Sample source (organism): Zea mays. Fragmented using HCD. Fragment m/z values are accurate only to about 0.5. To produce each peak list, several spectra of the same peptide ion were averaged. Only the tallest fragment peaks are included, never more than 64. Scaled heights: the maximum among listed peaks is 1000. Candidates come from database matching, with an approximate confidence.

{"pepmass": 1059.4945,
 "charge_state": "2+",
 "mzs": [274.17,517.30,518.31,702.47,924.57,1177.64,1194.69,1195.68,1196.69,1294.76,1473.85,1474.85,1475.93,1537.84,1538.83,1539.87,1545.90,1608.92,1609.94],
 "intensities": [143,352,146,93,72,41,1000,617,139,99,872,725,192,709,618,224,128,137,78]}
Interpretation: M[Oxidation]GSFAAPM[Oxidation]VPMTYISGVGNR (prob. 0.60); else anything else (prob. 0.40)
Marked peaks:
* 702.47 = y7
* 1194.69 = y11
* 1537.84 = y14
* 1608.92 = y15
* 924.57 = b9
* 1177.64 = y11-17
* 274.17 = b3-18
* 1195.68 = y11 isotope
* 1538.83 = y14 isotope
* 1609.94 = y15 isotope